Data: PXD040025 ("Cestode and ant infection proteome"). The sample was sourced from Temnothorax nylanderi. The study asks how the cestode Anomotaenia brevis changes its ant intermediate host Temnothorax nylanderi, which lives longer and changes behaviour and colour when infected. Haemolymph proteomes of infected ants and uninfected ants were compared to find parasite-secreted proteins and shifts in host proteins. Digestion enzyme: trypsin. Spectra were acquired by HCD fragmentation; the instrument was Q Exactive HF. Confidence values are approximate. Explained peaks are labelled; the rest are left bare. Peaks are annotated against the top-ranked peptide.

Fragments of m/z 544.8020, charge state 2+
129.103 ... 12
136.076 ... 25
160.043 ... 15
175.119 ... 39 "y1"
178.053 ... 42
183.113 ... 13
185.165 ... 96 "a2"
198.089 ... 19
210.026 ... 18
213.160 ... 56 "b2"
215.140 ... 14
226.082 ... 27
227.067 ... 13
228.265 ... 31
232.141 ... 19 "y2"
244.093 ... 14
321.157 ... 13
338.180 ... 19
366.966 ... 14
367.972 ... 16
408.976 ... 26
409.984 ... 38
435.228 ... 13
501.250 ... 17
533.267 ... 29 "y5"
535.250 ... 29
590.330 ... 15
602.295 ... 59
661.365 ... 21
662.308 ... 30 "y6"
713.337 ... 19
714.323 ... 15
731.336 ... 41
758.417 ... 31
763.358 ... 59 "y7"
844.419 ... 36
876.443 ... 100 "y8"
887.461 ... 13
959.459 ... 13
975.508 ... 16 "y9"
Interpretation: LVLTETAEGR - 0.99
Modifications: none | Elemental formula: C46H81N13O17 | Calculated monoisotopic mass: 1087.5873 Da | Precursor mass error: +1.9 ppm | Share of listed intensity explained: 39% | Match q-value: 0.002 | Precursor neutral mass: 1087.589 Da | Residues the ladder does not order: T6-E8